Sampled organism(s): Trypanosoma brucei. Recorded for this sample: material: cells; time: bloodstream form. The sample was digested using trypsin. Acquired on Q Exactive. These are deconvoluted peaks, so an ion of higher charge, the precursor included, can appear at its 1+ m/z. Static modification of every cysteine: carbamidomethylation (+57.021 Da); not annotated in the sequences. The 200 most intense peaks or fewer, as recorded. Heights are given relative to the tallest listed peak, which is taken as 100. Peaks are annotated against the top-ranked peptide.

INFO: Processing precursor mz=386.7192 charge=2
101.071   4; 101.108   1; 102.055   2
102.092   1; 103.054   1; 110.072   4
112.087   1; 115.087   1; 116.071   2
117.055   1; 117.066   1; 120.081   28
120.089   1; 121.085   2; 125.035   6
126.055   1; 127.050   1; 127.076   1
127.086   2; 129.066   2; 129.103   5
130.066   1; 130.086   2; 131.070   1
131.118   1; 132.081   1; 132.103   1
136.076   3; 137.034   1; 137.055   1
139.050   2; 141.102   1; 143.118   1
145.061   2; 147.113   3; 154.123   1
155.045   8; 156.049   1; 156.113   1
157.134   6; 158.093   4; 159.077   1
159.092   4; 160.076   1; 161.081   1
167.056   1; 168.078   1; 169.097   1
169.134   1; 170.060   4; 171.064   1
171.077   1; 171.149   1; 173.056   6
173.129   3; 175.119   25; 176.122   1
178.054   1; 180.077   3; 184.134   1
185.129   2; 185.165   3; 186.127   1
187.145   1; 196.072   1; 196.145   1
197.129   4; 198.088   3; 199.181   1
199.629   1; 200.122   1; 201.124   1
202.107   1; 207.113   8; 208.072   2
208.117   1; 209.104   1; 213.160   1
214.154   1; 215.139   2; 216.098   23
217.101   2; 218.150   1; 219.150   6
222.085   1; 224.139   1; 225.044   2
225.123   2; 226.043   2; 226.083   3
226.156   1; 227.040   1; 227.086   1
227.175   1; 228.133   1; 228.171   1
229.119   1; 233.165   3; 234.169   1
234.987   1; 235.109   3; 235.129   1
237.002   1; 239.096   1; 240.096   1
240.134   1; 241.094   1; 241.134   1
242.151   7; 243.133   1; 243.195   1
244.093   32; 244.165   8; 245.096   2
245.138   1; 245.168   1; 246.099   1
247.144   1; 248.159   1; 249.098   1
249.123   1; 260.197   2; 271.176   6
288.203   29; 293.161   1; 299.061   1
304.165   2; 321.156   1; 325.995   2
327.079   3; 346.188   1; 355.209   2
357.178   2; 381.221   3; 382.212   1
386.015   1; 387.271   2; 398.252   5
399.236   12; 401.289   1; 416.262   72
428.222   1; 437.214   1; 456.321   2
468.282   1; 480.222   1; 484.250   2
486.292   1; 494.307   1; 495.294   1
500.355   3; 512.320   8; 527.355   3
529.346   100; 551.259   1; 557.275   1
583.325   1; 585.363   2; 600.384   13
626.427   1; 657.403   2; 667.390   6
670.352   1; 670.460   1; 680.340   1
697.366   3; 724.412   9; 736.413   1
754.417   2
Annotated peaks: imm(Q) 101.071, imm(R-NH3) 112.087, GA internal 129.066, a2 145.061, b2-H2O 155.045, b2-H2O 13C 156.049, AL-CO internal 157.134, y1-NH3 158.093, b2 173.056, y1 175.119, y1 13C 176.122, AL internal 185.129, LQ-CO internal 214.154, a3 216.098, a3 13C 217.101, b3-H2O 226.083, b3-H2O 13C 227.086, LQ internal 242.151, b3 244.093, b3 13C 245.096, b3 13C2 246.099, y2-NH3 271.176, y2 288.203, b4 357.178, y3-H2O 398.252, y3-NH3 399.236, y3 416.262, y4-NH3 512.320, y4 529.346, y5 600.384, y6 657.403
Proposed peptide: (fo)-SGALQLR
Estimated confidence: 0.80
Other possibilities: S(fo)GALQLR, 0.05
Neutral mass: 771.424 Da